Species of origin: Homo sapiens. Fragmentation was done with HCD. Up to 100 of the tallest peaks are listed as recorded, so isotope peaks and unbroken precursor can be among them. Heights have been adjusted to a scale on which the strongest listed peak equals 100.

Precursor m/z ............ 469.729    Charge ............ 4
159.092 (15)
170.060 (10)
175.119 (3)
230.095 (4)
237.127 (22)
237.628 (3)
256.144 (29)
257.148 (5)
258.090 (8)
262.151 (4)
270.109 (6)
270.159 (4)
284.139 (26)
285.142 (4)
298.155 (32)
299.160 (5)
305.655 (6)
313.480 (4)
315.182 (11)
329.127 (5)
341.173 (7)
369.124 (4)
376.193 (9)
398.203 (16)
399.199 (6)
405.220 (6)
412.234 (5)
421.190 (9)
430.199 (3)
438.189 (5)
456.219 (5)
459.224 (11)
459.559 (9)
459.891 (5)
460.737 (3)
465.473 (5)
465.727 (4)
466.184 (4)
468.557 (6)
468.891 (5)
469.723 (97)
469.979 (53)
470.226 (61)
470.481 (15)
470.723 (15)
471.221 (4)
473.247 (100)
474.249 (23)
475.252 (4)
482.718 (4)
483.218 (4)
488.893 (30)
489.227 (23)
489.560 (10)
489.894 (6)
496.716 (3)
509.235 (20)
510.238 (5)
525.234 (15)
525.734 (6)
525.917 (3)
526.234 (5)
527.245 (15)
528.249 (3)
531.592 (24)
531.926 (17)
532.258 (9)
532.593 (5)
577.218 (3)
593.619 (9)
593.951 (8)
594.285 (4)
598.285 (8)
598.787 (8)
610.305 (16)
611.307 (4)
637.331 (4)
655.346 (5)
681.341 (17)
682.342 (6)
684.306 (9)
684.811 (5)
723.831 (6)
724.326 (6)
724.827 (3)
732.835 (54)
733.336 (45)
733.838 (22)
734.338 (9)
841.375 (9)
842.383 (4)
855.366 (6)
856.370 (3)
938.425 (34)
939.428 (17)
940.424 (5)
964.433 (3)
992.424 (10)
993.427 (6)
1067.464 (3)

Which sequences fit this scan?
PWKPGDKEPC[+57.0215]AHPNSR (near certain)

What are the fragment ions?
imm. W (159.092); y1 (175.119); int. PC[+57.0215]-CO (230.095); y4++ (237.127); y4++ M+1 (237.628); a2 (256.144); a2 M+1 (257.148); int. PC[+57.0215] (258.090); y2 (262.151); int. PGD (270.109); b2 (284.139); b2 M+1 (285.142); y5++ (305.655); y8+++ (313.480); int. WK (315.182); int. PC[+57.0215]A (329.127); b6++ (341.173); y3 (376.193); int. KPGD (398.203); b7++ (405.220); b3 (412.234); y7++ (421.190); y4-NH3 (456.219); b8-H2O++ (460.737); precursor-NH3++++ (465.473); precursor-NH3++++ M+1 (465.727); int. PC[+57.0215]AH (466.184); int. DKEP (470.226); y4 (473.247); y4 M+1 (474.249); y4 M+2 (475.252); y13+++ (488.893); y13+++ M+1 (489.227); y13+++ M+2 (489.560); y13+++ M+3 (489.894); y9-H2O++ (525.234); y9-H2O++ M+1 (525.734); y9-H2O++ M+2 (526.234); int. PGDKE (527.245); int. PGDKE M+1 (528.249); y14+++ (531.592); y14+++ M+1 (531.926); y14+++ M+2 (532.258); y14+++ M+3 (532.593); y15+++ (593.619); y15+++ M+1 (593.951); y15+++ M+2 (594.285); b10++ (598.285); b10++ M+1 (598.787); y5 (610.305); y5 M+1 (611.307); b6 (681.341); b6 M+1 (682.342); y12++ (684.306); y12++ M+1 (684.811); y13-H2O++ (723.831); y13-NH3++ (724.326); y13-NH3++ M+1 (724.827); y13++ (732.835); y13++ M+1 (733.336); y13++ M+2 (733.838); y13++ M+3 (734.338); y7 (841.375); y7 M+1 (842.383); y8 (938.425); y8 M+1 (939.428); y8 M+2 (940.424); y9 (1067.464)

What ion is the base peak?
m/z 473.247 is due to y4, that is, the last 4 residues (PNSR), charge 1+.

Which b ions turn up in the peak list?
b2, b3, b6, b7 and b10.

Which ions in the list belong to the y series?
y1, y2, y3, y4, y5, y7, y8, y9, y12, y13, y14 and y15.